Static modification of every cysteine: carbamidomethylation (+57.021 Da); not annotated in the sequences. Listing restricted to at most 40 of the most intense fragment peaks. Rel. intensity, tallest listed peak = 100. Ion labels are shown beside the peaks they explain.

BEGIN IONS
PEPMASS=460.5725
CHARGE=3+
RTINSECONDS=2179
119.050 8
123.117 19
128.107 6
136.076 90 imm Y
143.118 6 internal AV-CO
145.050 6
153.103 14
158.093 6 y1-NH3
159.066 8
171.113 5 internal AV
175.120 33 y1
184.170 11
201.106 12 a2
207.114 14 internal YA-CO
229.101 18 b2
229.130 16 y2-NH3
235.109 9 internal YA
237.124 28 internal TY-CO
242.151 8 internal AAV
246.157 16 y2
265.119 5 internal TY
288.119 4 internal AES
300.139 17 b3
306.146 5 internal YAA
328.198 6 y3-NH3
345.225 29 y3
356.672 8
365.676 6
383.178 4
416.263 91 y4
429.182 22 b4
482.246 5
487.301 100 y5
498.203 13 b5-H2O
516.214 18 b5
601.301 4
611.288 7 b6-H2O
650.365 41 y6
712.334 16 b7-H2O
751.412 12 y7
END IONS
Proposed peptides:
1. PMAESITYAAVAR [0.99]
Elemental formula: C60H98N16O19S; Observed mass: 1378.696 Da; Order not shown by the fragments: P1-M2

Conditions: Sample origin: Homo sapiens. The digest was prepared with trypsin. Fragment ions were generated by HCD.